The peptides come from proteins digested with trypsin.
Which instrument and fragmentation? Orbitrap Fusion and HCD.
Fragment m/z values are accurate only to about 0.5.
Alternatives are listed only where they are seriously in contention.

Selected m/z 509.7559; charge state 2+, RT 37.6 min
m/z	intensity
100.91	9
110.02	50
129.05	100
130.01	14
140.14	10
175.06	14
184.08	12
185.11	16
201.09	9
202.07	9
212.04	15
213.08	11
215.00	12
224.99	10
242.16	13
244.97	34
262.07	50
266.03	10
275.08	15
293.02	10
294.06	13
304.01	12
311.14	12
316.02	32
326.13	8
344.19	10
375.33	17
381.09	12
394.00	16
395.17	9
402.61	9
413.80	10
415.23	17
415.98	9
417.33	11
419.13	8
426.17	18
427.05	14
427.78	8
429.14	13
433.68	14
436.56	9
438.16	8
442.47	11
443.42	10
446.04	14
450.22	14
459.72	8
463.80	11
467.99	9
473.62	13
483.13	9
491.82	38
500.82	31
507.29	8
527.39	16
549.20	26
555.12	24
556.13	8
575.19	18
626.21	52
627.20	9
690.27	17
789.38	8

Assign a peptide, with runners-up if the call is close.
QTVDEALKD 0.99

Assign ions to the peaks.
626.21 (b_6-H2O); 262.07 (y_2); 500.82 (parent-H2O++); 555.12 (b_5-H2O); 575.19 (y_5); 426.17 (b_4-H2O); 375.33 (y_3); 690.27 (y_6); 212.04 (b_2-H2O); 446.04 (y_4 or y_8++); 311.14 (b_3-H2O); 100.91 (a_1); 789.38 (y_7)

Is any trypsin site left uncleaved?
1 in total, after K8.

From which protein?
Maltose/maltodextrin-binding periplasmic protein (malE, P0AEX9, Escherichia coli), residues 381 to 389.

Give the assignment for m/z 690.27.
The m/z 690.27 peak is y_6, meaning the last 6 residues (DEALKD), charge 1+.

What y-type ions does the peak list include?
y2, y3, y5, y6 and y7.